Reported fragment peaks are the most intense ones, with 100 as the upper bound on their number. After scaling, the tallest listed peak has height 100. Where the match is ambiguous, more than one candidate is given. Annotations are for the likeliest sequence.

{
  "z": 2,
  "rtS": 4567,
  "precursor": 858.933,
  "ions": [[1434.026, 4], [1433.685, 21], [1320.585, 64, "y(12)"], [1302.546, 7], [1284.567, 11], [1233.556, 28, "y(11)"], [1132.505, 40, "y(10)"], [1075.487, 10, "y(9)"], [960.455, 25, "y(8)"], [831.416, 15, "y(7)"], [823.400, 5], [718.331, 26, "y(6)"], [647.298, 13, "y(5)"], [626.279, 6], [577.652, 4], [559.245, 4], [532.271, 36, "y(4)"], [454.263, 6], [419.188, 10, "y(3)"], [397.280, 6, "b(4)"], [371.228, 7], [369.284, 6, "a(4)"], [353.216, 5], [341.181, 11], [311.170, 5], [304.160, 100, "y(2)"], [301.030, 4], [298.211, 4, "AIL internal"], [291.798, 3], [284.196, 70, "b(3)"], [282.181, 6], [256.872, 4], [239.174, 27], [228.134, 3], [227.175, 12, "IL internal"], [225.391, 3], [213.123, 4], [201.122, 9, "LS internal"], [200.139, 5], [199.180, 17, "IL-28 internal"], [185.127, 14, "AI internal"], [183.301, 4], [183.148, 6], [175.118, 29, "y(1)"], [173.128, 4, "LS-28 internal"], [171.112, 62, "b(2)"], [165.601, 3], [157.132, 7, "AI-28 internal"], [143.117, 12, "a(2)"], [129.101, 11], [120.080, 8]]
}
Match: VAILSTGDELADLDER
Reliability: 99%
Modifications: none | Chemical formula: C72H121N19O29 | Theoretical neutral mass: 1715.8578 Da | Intensity explained: 77%

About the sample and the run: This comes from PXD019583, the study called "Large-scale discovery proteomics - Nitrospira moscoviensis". Sample from Nitrospira moscoviensis. Sample details: run type: fraction series; strain: M-1; genome: NZ_CP011801.1; material: cells; medium: NOB mineral salts medium with nitrite; setting: membrane bioreactor, steady state; extract: soluble protein fraction, high pH reversed-phase fractionated; fraction: high pH fraction 8. Proteolytic enzyme: trypsin. Acquisition instrument: Q Exactive.